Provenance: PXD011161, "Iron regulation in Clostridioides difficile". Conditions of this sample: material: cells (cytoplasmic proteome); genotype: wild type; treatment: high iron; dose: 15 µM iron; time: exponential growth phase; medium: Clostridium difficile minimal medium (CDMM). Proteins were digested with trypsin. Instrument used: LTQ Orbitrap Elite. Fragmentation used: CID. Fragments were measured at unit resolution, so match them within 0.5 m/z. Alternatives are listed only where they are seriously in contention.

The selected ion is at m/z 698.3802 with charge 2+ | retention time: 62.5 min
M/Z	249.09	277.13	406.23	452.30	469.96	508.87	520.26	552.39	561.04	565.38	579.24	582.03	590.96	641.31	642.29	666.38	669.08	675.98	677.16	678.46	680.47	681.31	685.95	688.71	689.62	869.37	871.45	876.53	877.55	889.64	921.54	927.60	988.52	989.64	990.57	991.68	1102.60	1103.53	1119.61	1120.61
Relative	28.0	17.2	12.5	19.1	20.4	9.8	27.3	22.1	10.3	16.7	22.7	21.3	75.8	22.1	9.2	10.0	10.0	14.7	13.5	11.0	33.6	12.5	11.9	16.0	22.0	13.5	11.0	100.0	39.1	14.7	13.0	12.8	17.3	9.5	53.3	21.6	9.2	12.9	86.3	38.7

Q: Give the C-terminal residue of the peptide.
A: Lysine (K).

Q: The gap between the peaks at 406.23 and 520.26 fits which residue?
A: The gap comes to 114.03. The residue that fits is asparagine (N), residue mass 114.04.

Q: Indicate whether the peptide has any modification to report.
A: No, none to report.

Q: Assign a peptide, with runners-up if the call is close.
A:
1. YIENPTLIASFK (confidence 99%)

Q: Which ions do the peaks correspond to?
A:
y8+	876.53
y10+	1119.61
y9+	990.57
y8+ 13C	877.55
y10+ 13C	1120.61
a2+	249.09
b4+	520.26
precursor-H2O++	689.62
y9+ 13C	991.68
y4+	452.30
b2+	277.13
y5+	565.38
b3+	406.23
y6+	678.46
b10+	1102.60

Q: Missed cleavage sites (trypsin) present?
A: None.

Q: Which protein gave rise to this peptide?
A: ABC-type transport system, iron-family permease (CD630_35260, Q181C5), residues 59 to 70.

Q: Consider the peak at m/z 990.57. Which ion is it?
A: The ion at m/z 990.57 is y9+, corresponding to the last 9 residues (NPTLIASFK), charge 1+.

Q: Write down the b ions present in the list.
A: b2, b3, b4 and b10.